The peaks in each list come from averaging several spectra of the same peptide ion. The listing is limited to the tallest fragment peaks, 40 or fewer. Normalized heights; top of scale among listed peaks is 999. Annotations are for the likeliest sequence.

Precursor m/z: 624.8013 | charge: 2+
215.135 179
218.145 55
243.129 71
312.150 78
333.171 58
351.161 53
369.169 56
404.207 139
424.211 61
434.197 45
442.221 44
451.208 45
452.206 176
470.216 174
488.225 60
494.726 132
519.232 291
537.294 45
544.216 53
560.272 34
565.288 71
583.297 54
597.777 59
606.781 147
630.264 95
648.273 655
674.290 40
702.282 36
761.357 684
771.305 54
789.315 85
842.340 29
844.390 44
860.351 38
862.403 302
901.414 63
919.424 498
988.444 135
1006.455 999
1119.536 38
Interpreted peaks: 218.145 [y2], 333.171 [y3], 404.207 [y4], 519.232 [y5], 648.273 [y6], 761.357 [y7], 862.403 [y8], 919.424 [y9], 1006.455 [y10], 1119.536 [y11], 560.272 [y11^2+], 243.129 [b2], 488.225 [b5], 630.264 [y6-H2O], 844.390 [y8-H2O], 901.414 [y9-H2O], 451.208 [y9-H2O^2+], 988.444 [y10-H2O], 494.726 [y10-H2O^2+], 312.150 [b3-H2O], 369.169 [b4-H2O], 470.216 [b5-H2O], 583.297 [b6-H2O], 215.135 [a2]
Sequence: ELSGTLEDADAK
P(correct): 0.99
Theoretical neutral mass: 1247.5881 Da | Matched intensity: 83% | Order not fixed by the main ion series: A11-K12

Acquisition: Sample species: Zea mays. Fragmented by CID.